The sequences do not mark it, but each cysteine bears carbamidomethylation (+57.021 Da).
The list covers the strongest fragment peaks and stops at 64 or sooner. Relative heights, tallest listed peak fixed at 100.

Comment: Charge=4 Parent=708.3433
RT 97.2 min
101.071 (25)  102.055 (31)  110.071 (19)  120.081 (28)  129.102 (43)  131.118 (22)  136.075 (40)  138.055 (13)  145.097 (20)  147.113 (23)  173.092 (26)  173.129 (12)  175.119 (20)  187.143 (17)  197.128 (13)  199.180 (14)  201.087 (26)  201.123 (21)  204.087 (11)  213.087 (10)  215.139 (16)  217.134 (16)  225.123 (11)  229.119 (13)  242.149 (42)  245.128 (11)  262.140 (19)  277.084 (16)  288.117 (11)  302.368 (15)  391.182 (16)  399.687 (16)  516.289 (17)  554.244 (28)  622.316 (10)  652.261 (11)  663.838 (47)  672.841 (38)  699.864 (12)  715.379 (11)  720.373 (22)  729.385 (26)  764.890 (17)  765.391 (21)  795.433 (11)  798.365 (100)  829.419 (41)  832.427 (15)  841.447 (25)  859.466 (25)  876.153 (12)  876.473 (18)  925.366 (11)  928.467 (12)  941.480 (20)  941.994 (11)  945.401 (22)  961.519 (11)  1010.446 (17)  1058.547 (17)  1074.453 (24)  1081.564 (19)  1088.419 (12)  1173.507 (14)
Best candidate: TADKNKLEGAGSATIAEVEM[+15.9949]PFYEDK (confidence 0.99)
PTMs: oxidation on M20
Calculated monoisotopic mass: 2829.3379 Da
Share of listed intensity explained: 62%
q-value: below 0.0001
Protein's organism: Mus musculus
Precursor neutral mass: 2829.344 Da
Stretches of unproven order: T1-A2, K4-A13, A16-E17, P21-F22
Fragment ions: 147.113 (y(1)), 262.140 (y(2)), 391.182 (y(3)), 554.244 (y(4)), 798.365 (y(6)), 399.687 (y(6)++), 945.401 (y(7)), 1074.453 (y(8)), 1173.507 (y(9)), 173.092 (b(2)), 288.117 (b(3)), 622.316 (b(13)++), 672.841 (b(14)++), 729.385 (b(15)++), 829.419 (b(17)++), 129.102 (y(1)-H2O), 1010.446 (y(8)-CH4SO), 663.838 (b(14)-H2O++), 720.373 (b(15)-H2O++), 145.097 (a(2)), 187.143 (internal TI-CO), 197.128 (internal TI-H2O), 201.087 (internal AE), 201.123 (internal EV-CO), 215.139 (internal TI), 217.134 (internal PF-CO), 229.119 (internal EV), 245.128 (internal PF), 277.084 (internal EM[+15.9949]), 652.261 (internal PFYED), 102.055 (immonium E), 120.081 (immonium F), 136.075 (immonium Y)

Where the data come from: The study's record names Mus musculus and Rattus norvegicus. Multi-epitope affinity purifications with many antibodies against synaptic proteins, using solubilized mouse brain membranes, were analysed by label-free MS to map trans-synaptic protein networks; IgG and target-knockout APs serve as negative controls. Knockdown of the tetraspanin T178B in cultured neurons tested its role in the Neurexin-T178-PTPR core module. The sample: material: brain membrane fraction; treatment: none (input membranes); method: Q Exactive HF-X, HCD top25. Proteins were digested with trypsin. MS2 fragmentation method: HCD.